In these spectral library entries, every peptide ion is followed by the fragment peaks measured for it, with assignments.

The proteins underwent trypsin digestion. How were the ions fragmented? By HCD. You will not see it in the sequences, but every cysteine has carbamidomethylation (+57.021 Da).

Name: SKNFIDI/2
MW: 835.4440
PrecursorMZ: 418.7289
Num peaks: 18
110.0713 44
120.0806 45 imm F
129.1026 68
132.0497 17
132.1015 100 y1
139.5380 18
149.0227 23
161.0024 19
183.1118 19
201.1234 94
216.1343 37 b2
233.1651 17
234.1226 28 internal NF-CO
247.1289 55 y2
262.1185 29 internal NF
330.1780 30 b3
400.9842 43
477.2429 45 b4
Reliability: 0.99

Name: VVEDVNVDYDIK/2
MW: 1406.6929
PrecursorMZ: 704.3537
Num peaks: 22
147.1123 26 y1
150.4187 15
171.1492 100 a2
188.5512 15
199.1443 54 b2
201.1217 15
207.2131 13
211.1460 20
314.1715 20
329.1423 18
344.1475 24 internal VED
381.2115 43
471.2960 17
538.2880 21 y4
591.3484 41
611.2193 17
653.3204 16 y5
752.3802 25 y6
866.4241 24 y7
1018.9042 16
1197.2922 18
1209.5690 44 y10
Reliability: 0.99

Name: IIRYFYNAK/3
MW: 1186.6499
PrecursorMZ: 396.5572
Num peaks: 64
129.1021 65 y1-H2O
130.0859 53 y1-NH3
136.0755 64 imm Y
143.0815 7
147.1126 70 y1
173.1284 37
199.1079 9
199.1809 18 a2
200.1395 5 y2-H2O
201.1236 29 y2-NH3
207.1136 6
218.1497 37 y2
244.1657 18
245.9311 8
248.1597 25
253.1662 18
270.1938 5
278.1126 6
282.1445 7
292.1757 5
297.1639 9
315.1647 6 y3-NH3
332.1931 20 y3
333.2087 14
349.2071 17
358.1949 6
358.7023 8
359.1892 5
383.2758 9 b3
416.2253 7
428.2495 16
439.2441 6
446.2600 100
465.2334 5
481.2482 20 y7 2+
495.2553 14 y4
529.2856 9
529.7786 12
537.7899 97 y8 2+
552.3275 12
573.3435 12
575.3173 12
580.3237 23 internal IRYF
593.3263 44
644.3634 6
662.3525 11
665.4103 5 a5
680.3599 100
693.4023 6 b5
715.3911 13
743.3856 36
744.3615 20
760.4101 5
787.3889 8
806.4011 5
815.3737 8
829.4328 7
857.4306 48
900.4767 34
928.4702 18
929.4597 6
945.4859 6
946.4761 11
1196.9979 6
Reliability: 0.99

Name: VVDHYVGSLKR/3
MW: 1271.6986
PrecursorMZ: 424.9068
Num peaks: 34
136.0755 73 imm Y
147.1131 41
155.0706 34
156.0771 16
157.1331 56
171.1491 56 a2
175.1189 58 y1
185.1284 36
235.0813 14
236.0680 20
240.0974 19
242.1869 21 internal LK
253.0932 87 internal DH
275.2075 35
279.0962 12
290.5847 12
303.2158 13 y2
350.1356 18
352.1616 26 internal VDH
388.2925 17
416.1562 32 internal DHY
480.2734 62 y8 2+
503.3215 32
537.7870 47 y9 2+
560.3508 83 y5
587.3224 27 y10 2+
606.3517 21
659.4163 81 y6
666.3780 88
666.8150 13
737.4171 82
805.4584 14 y7-NH3
822.4852 100 y7
1197.3245 22
Reliability: 0.99